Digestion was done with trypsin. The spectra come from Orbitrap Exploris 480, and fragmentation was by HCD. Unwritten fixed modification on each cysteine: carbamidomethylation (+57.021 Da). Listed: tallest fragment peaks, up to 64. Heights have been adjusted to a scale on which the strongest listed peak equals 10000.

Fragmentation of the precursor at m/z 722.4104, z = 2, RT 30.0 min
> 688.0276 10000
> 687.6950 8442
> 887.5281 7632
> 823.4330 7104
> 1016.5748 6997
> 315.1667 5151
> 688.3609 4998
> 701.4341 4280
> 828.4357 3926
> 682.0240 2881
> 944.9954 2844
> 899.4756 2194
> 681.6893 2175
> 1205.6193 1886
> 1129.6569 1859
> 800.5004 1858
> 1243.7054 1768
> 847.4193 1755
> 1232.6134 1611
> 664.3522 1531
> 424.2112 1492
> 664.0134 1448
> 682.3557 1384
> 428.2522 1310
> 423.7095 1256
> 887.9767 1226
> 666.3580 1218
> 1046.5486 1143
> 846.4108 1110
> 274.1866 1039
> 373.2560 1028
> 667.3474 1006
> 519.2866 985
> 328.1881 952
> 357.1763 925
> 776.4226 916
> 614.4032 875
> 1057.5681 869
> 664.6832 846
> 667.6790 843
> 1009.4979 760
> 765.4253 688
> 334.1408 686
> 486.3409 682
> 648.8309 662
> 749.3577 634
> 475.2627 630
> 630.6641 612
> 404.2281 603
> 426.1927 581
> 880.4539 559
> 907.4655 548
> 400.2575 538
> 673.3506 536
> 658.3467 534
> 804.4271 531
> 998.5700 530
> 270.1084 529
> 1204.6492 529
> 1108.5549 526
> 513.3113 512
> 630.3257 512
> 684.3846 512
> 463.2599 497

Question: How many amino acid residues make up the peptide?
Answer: Length: 13 residues.

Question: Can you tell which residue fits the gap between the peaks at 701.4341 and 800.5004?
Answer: Delta = 99.0663; match: valine (V) (residue mass 99.0684).

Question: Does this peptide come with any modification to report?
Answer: None to report.

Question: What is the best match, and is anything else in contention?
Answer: SINLESVSQIVVR
How sure: 0.99

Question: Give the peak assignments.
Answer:
y2	274.1866
b3	315.1667
NLE internal	357.1763
y3	373.2560
a4	400.2575
b4	428.2522
y4	486.3409
y5	614.4032
y6	701.4341
y7	800.5004
y8	887.5281
y9-H2O	998.5700
y9	1016.5748
y10	1129.6569
y11	1243.7054

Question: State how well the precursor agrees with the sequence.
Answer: The computed m/z is 722.4119; the error is therefore -2.1 ppm.

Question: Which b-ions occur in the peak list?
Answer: b3 and b4.

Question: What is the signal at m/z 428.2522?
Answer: m/z 428.2522 is due to b4, that is, the first 4 residues (SINL), charge 1+.

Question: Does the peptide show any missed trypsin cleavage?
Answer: Missed sites: 0.